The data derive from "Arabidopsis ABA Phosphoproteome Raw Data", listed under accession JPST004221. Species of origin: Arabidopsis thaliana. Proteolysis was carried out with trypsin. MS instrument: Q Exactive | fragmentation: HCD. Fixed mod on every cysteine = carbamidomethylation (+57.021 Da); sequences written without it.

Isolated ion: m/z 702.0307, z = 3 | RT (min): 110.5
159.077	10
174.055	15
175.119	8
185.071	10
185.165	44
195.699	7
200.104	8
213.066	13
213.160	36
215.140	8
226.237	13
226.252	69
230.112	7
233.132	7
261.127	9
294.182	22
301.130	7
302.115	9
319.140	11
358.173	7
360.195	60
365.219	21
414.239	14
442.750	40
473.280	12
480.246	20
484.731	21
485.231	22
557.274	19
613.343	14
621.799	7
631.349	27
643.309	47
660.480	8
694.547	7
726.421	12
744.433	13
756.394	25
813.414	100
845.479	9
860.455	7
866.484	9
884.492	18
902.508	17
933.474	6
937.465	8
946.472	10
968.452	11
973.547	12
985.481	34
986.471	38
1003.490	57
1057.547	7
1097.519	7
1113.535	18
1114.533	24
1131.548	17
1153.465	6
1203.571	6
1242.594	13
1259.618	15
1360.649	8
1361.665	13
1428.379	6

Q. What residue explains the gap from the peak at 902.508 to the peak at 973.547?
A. The difference is 71.039, which corresponds to alanine (A), residue mass 71.037.

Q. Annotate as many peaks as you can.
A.
ion	m/z
int. GT	159.08
a2	185.17
int. AQ	200.10
b2	213.16
int. TL	215.14
int. TGA	230.11
int. M(+15.99)I-CO	233.13
int. M(+15.99)I	261.13
y2	294.18
int. QW(+3.99)	319.14
int. TGAQ	358.17
b3	360.20
y3	365.22
b4	473.28
y4	480.25
y9-H2O++	557.27
b6-H2O	613.34
y11-NH3++	621.80
b6	631.35
y5	643.31
b7-H2O	726.42
b7	744.43
y6	756.39
y7	813.41
b8	845.48
b9-H2O	884.49
b9	902.51
y17-H2O++	937.47
y17++	946.47
b10	973.55
y8-H2O	985.48
y8-NH3	986.47
y8	1003.49
y9-H2O	1113.54
y9-H2O isotope	1114.53
y9	1131.55
y11	1259.62
y12	1360.65

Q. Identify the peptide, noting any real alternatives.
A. IVM(+15.99)IGTLTGAQW(+3.99)GLYDAFK
Chance of being right: 90%
Could also be: nothing close

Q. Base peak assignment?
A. What appears at m/z 813.414 is y7, namely the last 7 residues (GLYDAFK), charge 1+.

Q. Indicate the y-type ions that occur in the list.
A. y2, y3, y4, y5, y6, y7, y8, y9, y11, y12 and y17.

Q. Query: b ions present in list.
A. b2, b3, b4, b6, b7, b8, b9 and b10.